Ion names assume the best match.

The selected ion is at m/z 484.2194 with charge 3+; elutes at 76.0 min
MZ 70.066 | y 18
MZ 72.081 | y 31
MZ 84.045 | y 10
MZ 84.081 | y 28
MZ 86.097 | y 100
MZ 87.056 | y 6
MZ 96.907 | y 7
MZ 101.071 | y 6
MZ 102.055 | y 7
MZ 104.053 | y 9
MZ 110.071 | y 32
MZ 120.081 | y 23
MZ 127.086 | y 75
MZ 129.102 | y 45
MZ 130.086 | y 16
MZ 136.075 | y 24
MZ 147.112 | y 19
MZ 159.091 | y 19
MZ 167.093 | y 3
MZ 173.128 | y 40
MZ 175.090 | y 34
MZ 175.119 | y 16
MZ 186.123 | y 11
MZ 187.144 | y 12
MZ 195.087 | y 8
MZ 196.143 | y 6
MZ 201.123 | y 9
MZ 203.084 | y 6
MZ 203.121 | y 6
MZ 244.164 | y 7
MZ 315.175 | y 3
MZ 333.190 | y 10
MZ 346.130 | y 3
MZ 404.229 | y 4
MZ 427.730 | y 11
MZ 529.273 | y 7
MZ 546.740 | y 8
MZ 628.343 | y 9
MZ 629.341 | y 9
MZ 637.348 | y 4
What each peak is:
147.112 → y1
333.190 → y2
404.229 → y3
546.740 → y9^2
203.084 → b2
129.102 → y1-H2O
130.086 → y1-NH3
175.090 → a2
72.081 → Imm-V
84.081 → Imm-K-NH3
104.053 → Imm-M
110.071 → Imm-H
136.075 → Imm-Y
159.091 → Imm-W
Top hit: AMVGHSDDAYAWK (90%)
Formula: C64H91N17O20S
Precursor mass error: +1.2 ppm
Matched intensity: 41%
Observed mass: 1449.636 Da

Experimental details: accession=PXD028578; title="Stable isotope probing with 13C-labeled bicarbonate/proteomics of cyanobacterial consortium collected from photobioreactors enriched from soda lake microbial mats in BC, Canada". Recorded for this sample: organism: cyanobacterial consortium (Candidatus Phormidium alkaliphilum with heterotrophic bacteria); material: cell pellet; treatment: 13C-bicarbonate (2% 13C); setting: stirred photobioreactor, 16:8 h light:dark. The peptides come from proteins digested with trypsin. Precursors were fragmented using HCD; instrument: Q Exactive.